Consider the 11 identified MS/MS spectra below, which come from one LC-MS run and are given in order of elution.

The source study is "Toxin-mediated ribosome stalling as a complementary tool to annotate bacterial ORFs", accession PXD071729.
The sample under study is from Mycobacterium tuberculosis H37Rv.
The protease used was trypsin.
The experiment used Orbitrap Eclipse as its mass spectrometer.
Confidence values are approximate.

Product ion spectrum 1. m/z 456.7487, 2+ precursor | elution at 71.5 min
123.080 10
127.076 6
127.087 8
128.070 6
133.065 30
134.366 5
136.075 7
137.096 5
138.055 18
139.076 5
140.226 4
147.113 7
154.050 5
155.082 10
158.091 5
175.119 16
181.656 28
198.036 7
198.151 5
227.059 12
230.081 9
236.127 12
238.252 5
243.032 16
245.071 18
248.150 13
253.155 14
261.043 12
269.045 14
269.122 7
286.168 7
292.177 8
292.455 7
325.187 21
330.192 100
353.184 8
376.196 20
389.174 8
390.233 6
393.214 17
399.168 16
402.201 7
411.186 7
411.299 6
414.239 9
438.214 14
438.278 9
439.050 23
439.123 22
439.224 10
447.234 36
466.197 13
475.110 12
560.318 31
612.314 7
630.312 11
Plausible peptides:
  [-17.0265]-QGAILASGGR (strong)
Peaks accounted for: 447.234 [y5], 560.318 [y6], 325.187 [a4], 376.196 [y4], 175.119 [y1], 353.184 [b4], 158.091 [y1-NH3]

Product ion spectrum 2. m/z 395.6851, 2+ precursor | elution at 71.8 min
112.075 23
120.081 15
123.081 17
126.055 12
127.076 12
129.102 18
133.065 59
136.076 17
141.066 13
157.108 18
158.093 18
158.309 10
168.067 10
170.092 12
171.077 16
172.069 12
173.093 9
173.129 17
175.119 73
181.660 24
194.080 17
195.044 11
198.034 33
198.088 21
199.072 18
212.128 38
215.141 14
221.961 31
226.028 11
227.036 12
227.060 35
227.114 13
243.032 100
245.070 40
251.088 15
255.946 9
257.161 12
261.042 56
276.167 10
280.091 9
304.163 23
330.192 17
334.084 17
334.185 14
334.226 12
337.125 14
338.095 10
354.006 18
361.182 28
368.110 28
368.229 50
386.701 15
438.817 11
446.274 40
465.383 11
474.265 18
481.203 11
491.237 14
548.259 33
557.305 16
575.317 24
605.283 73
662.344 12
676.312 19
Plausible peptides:
  GGAGGGMQR (very strong)
Peaks accounted for: 605.283 [y6], 175.119 [y1], 548.259 [y5], 676.312 [y7], 158.093 [a3], 157.108 [y1-H2O], 491.237 [y4]

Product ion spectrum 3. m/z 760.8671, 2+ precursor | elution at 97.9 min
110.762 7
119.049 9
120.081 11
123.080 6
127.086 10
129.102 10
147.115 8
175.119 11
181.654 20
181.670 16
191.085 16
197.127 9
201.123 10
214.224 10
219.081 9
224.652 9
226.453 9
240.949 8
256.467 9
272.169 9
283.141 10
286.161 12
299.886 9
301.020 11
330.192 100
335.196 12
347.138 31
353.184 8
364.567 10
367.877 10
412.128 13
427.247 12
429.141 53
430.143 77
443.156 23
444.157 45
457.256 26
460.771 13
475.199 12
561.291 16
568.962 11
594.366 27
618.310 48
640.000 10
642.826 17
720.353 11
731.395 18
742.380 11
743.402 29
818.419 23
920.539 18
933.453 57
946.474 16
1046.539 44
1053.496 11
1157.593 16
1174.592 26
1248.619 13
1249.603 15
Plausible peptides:
  M[+15.9949]AQQIDSLGPETSK (very strong)
Peaks accounted for: 933.453 [y9], 618.310 [y6], 1046.539 [y10], 347.138 [b3], 1174.592 [y11], 818.419 [y8], 731.395 [y7], 642.826 [y12-H2O²⁺], 561.291 [y5], 191.085 [a2], 335.196 [y3], 475.199 [b4], 129.102 [y1-H2O], 283.141 [b3-CH4SO], 219.081 [b2], 147.115 [y1]

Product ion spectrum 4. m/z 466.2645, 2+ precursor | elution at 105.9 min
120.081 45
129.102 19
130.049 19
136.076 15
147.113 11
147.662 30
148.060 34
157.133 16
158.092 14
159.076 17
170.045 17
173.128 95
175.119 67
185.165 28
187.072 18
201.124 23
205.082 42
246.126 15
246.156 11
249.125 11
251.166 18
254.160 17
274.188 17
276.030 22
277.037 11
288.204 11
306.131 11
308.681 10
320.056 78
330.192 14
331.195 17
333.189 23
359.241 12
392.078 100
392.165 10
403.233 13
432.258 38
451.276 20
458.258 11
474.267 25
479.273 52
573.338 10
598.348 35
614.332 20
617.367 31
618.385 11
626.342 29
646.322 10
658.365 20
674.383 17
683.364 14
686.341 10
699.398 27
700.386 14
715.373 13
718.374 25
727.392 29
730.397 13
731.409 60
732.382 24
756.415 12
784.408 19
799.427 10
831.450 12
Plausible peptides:
  TGVTVAEVR (strong)
Peaks accounted for: 175.119 [y1], 474.267 [y4], 159.076 [b2], 674.383 [y6], 274.188 [y2], 158.092 [y1-NH3], 403.233 [y3], 458.258 [b5], 573.338 [y5]
Another precursor seems to contribute: RPPQFTGE, 2+, precursor 466.24. Ions: 148.060 [y1], 205.082 [y2], 254.160 [b2], 306.131 [y3], 479.273 [b4], 626.342 [b5], 727.392 [b6], 784.408 [b7]

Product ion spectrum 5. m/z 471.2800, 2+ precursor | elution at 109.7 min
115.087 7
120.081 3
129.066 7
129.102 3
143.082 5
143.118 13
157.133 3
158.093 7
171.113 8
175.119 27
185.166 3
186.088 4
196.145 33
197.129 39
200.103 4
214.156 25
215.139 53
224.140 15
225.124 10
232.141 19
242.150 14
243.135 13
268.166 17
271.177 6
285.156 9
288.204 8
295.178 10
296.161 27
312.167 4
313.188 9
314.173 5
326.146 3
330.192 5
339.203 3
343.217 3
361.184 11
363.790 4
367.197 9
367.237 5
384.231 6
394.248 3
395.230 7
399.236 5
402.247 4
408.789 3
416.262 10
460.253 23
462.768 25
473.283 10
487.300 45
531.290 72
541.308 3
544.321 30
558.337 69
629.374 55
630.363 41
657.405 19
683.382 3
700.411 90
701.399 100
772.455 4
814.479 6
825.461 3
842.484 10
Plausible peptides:
  VGQIAANIR (strong)
Peaks accounted for: 544.321 [y5], 175.119 [y1], 462.768 [p-NH3²⁺], 657.405 [y6], 473.283 [y4], 842.484 [y8], 285.156 [b3], 288.204 [y2], 158.093 [y1-NH3], 271.177 [y2-NH3], 402.247 [y3], 129.102 [a2], 825.461 [y8-NH3]
Another precursor seems to contribute: QLAVAVEGR, 2+, precursor 471.77. Ions: 232.141 [y2], 242.150 [b2], 313.188 [b3], 361.184 [y3], 460.253 [y4], 531.290 [y5], 701.399 [y7], 814.479 [y8]

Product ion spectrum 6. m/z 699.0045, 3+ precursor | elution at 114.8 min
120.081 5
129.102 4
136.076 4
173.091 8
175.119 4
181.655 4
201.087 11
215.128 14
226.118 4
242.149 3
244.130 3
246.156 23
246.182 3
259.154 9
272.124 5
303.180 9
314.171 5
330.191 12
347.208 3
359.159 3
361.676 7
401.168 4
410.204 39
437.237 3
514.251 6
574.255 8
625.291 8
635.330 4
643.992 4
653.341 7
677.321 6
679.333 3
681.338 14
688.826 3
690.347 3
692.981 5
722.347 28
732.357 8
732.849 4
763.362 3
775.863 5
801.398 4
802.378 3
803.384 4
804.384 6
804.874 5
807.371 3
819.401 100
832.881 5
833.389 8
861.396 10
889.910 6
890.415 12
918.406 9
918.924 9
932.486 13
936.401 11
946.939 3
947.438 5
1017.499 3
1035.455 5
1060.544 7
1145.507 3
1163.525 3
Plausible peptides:
  AEAELYDSGVQLPPTYDAR (very strong)
Peaks accounted for: 819.401 [y7], 410.204 [y7²⁺], 722.347 [y6], 246.156 [y2], 932.486 [y8], 936.401 [b9], 201.087 [b2], 574.255 [internal-PPTYD], 625.291 [y5], 173.091 [a2], 361.676 [y6²⁺], 1060.544 [y9], 514.251 [b5], 677.321 [b6], 272.124 [b3], 314.171 [internal-AEL], 1035.455 [b10], 175.119 [y1], 401.168 [b4], 136.076 [immonium Y], 801.398 [y7-H2O], 1163.525 [b11], 244.130 [a3], 802.378 [y7-NH3], 242.149 [internal-QL], 359.159 [internal-DSGV], 1145.507 [b11-H2O]

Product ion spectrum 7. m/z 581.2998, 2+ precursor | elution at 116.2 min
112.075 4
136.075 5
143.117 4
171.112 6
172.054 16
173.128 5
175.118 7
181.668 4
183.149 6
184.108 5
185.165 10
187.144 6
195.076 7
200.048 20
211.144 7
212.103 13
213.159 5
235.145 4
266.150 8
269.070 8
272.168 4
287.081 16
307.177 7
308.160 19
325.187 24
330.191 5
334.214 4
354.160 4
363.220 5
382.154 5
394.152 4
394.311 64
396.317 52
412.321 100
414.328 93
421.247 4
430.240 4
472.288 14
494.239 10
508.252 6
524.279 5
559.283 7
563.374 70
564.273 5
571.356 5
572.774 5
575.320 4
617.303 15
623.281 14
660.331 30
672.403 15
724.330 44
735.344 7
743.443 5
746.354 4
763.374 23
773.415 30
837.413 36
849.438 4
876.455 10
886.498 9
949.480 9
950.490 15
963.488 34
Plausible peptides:
  NPLLTEAM[+15.9949]TR (very strong)
Peaks accounted for: 724.330 [y6], 837.413 [y7], 773.415 [y7-CH4SO], 660.331 [y6-CH4SO], 325.187 [b3], 308.160 [b3-NH3], 950.490 [y8], 623.281 [y5], 212.103 [b2], 494.239 [y4], 886.498 [y8-CH4SO], 559.283 [y5-CH4SO], 175.118 [y1], 307.177 [b3-H2O], 195.076 [b2-NH3], 524.279 [y9²⁺], 184.108 [a2], 430.240 [y4-CH4SO], 421.247 [b4-NH3]

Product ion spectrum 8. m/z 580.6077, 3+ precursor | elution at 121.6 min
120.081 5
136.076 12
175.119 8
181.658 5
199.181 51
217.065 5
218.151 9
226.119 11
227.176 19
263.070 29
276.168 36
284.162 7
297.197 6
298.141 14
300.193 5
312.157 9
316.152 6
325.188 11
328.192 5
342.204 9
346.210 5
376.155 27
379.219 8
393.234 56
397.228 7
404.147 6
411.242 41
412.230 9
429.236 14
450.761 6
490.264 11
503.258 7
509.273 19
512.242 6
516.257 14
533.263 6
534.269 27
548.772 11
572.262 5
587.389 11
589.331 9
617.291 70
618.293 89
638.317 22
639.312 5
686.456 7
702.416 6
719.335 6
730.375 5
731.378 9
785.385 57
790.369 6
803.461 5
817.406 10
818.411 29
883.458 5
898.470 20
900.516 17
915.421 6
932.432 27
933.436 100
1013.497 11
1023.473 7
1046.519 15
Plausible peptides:
  GTDAITDYLATDAAADR (strong)
Peaks accounted for: 932.432 [b9-H2O], 136.076 [immonium Y], 175.119 [y1], 503.258 [y5], 719.335 [y7], 790.369 [y8]
Another precursor seems to contribute: M[+15.9949]DLFEYQAK, 2+, precursor 580.77. Ions: 218.151 [y2], 263.070 [b2], 346.210 [y3], 376.155 [b3], 509.273 [y4], 638.317 [y5], 785.385 [y6], 898.470 [y7], 1013.497 [y8]

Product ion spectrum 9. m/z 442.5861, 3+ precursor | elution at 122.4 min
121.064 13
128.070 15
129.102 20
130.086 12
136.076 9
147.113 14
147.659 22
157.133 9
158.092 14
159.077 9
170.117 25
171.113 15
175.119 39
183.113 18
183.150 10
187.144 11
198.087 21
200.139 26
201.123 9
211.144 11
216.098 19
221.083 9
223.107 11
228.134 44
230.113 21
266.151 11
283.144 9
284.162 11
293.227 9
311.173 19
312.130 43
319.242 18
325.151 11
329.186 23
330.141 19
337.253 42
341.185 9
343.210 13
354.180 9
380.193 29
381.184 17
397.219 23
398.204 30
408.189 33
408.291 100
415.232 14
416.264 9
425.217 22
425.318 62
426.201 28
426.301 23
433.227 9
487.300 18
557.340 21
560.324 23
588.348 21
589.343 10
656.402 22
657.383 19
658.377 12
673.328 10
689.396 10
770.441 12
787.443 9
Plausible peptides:
  LPPTDLTTAQLR (strong)
Peaks accounted for: 175.119 [y1], 588.348 [y5], 487.300 [y4], 158.092 [y1-NH3], 211.144 [b2], 183.150 [a2], 689.396 [y6], 416.264 [y3]

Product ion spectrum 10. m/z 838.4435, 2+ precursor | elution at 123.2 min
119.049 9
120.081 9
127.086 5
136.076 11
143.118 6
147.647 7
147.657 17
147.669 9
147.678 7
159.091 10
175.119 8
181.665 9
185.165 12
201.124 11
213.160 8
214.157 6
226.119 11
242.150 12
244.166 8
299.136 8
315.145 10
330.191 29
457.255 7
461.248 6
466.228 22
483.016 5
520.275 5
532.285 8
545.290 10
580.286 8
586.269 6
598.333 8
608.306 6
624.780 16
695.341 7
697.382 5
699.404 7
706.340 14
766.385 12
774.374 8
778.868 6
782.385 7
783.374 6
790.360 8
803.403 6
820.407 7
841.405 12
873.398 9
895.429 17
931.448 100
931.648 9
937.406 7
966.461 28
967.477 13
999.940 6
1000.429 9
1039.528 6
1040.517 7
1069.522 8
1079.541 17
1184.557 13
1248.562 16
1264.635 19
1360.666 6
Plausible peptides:
  AVLQGQLAEAYAASQR (very strong)
Peaks accounted for: 966.461 [y9], 1264.635 [y12], 895.429 [y8], 1079.541 [y10], 766.385 [y7], 136.076 [immonium Y], 532.285 [y5], 175.119 [y1], 695.341 [y6], 461.248 [y4], 143.118 [a2]

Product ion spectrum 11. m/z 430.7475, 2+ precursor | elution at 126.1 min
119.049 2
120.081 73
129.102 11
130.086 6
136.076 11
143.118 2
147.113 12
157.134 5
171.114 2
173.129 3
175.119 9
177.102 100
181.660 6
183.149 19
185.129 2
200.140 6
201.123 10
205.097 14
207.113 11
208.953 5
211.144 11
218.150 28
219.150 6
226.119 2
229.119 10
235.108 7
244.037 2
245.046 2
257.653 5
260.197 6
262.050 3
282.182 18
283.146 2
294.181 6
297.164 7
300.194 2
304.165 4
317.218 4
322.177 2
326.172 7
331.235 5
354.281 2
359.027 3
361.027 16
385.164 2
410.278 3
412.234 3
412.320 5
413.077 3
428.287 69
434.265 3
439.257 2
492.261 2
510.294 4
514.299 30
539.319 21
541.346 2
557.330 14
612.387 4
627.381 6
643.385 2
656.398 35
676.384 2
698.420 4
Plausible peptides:
  GFVEPIAK (very strong)
Peaks accounted for: 177.102 [a2], 120.081 [immonium F], 428.287 [y4], 656.398 [y6], 218.150 [y2], 539.319 [y5-H2O], 183.149 [internal-PI-CO], 282.182 [internal-PIA], 557.330 [y5], 205.097 [b2], 147.113 [y1], 211.144 [internal-PI], 129.102 [y1-H2O], 229.119 [internal-VE], 201.123 [y2-NH3], 326.172 [internal-VEP], 130.086 [y1-NH3], 200.140 [y2-H2O], 331.235 [y3], 157.134 [internal-IA-CO], 304.165 [b3], 410.278 [y4-H2O], 185.129 [internal-IA], 439.257 [internal-VEPI]